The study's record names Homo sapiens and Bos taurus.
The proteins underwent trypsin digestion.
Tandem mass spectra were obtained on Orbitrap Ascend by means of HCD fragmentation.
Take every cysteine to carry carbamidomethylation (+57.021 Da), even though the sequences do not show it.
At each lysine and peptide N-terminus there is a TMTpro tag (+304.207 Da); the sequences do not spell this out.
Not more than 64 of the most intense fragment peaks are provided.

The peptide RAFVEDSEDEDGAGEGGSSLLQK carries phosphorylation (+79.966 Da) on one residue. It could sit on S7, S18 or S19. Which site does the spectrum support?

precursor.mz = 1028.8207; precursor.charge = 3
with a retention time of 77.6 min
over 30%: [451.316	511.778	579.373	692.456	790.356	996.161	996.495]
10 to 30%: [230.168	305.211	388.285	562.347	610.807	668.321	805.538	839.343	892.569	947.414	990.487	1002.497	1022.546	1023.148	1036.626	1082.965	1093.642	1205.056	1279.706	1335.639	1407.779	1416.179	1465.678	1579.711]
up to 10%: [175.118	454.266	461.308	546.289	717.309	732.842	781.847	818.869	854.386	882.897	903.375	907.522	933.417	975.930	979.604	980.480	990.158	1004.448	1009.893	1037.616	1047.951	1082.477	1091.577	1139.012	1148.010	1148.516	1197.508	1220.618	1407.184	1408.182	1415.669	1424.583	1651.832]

Assigned site S7: RAFVEDS(ph)EDEDGAGEGGSSLLQK. It is S7, and not S18, that fits b_11(2+) at 839.343, y_8 at 1093.642 and y_10 at 1279.706. Compatible with b_11(2+) at 839.343, y_5 at 892.569 and y_8 at 1093.642: S7. Not compatible: S19.

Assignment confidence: 99%
Explained peaks:
305.211 → whole tag
451.316 → y_1
454.266 → b_5(2+)
461.308 → b_1
511.778 → b_6(2+)
546.289 → b_7-98(2+)
562.347 → y_2-17
579.373 → y_2
610.807 → b_8-98(2+)
668.321 → b_9-98(2+)
692.456 → y_3
717.309 → b_9(2+)
732.842 → b_10-98(2+)
790.356 → b_11-98(2+)
805.538 → y_4
818.869 → b_12-98(2+)
839.343 → b_11(2+)
854.386 → b_13-98(2+)
882.897 → b_14-98(2+)
892.569 → y_5
903.375 → b_13(2+)
907.522 → b_5
947.414 → b_15-98(2+)
975.930 → b_16-98(2+)
979.604 → y_6
996.161 → precursor-98(3+)
996.495 → precursor-98(3+) 13C
1004.448 → b_17-98(2+)
1022.546 → b_6
1023.148 → precursor-17(3+)
1036.626 → y_7
1047.951 → b_18-98(2+)
1091.577 → b_7-98
1093.642 → y_8
1148.010 → b_20-98(2+)
1148.516 → b_20-98(2+) 13C
1220.618 → b_8-98
1279.706 → y_10
1335.639 → b_9-98
1579.711 → b_11-98
1651.832 → y_14